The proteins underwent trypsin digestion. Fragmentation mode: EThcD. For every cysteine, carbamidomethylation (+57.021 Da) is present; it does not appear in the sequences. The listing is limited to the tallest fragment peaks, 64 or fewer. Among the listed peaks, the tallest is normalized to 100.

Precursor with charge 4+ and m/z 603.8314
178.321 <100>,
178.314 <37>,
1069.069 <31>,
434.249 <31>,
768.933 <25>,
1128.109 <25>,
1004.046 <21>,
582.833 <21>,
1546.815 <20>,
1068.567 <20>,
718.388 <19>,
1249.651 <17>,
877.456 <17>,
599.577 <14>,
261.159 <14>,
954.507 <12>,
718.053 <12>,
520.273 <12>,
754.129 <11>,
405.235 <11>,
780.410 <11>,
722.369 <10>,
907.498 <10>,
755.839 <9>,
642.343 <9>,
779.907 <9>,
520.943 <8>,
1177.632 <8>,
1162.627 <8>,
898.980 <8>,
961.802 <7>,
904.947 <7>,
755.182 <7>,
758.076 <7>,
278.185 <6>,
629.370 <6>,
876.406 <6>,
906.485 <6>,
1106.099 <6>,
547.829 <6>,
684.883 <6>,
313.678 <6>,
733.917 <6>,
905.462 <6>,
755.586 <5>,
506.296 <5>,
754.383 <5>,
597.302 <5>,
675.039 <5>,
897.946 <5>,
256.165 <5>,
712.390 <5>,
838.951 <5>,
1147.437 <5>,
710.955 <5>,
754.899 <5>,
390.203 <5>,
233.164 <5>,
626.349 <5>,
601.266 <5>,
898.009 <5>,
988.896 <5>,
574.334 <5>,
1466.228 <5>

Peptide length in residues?
The peptide is 21 residues long.

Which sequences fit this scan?
1) FIEVFSHALTSSPLQLDRPVR	0.99

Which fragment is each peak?
y12++ (684.883) | y18+++ (675.039) | y19+++ (718.053) | z4++ (256.165) | z5 (626.349) | z5++ (313.678) | z7++ (434.249) | z10++ (582.833) | z14++ (768.933) | z17++ (954.507) | z18++ (1004.046) | z19++ (1068.567) | b2 (261.159) | b3 (390.203) | c2 (278.185) | c4 (506.296) | c7 (877.456) | c10 (1162.627) | c11 (1249.651) | c14 (1546.815) | c20++ (1128.109) | a2 (233.164) | prec-NH3++++ (599.577) | y19+++ M+1 (718.388) | z19++ M+1 (1069.069)

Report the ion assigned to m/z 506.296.
The annotation at m/z 506.296 is c4, which stands for the first 4 residues (FIEV), charge 1+.

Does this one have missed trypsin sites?
None were missed.

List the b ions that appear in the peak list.
b2 and b3.

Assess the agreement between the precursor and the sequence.
A theoretical m/z of 603.8313 puts the error at +0.2 ppm.